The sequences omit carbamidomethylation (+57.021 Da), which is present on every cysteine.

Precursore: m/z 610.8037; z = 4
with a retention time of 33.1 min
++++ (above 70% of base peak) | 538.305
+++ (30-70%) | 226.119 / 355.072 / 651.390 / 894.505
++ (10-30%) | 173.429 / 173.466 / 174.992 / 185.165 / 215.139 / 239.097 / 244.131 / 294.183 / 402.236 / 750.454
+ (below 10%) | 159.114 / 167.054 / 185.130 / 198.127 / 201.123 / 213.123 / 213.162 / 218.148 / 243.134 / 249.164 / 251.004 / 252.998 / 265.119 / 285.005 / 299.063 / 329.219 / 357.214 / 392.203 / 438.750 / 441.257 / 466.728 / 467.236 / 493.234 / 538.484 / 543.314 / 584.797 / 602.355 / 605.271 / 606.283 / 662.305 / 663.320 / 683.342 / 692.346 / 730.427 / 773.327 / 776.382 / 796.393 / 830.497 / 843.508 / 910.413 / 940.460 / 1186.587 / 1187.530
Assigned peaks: y_2 +AK 218.148 | y_5 +PDI 543.314 | y_8 +DDH 910.413 | y_10 +YL 1186.587 | y_13++ +LYE 796.393 | y_19+++ 776.382 | b_2 +IE 243.134 | b_4 +YS 493.234 | y_2-NH3 201.123 | y_10-H2O++ 584.797 | b_15-H2O++ 940.460 | a_2 215.139
Leading candidate: IEYSIDKLYEYLDDHPDIAK 0.90
Chemical formula: C112H166N24O37 | Calculated mass: 2439.1846 Da | Error: +0.5 ppm | Intensity explained: 11% | Bonds covered: 8 of 19 | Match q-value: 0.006 | Taxon: Fusobacterium nucleatum

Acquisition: Sampled organism(s): Fusobacterium nucleatum subsp. nucleatum ATCC 23726. The sample: strain: ATCC 23726. For digestion, trypsin was used. These are HCD spectra acquired on Orbitrap Fusion.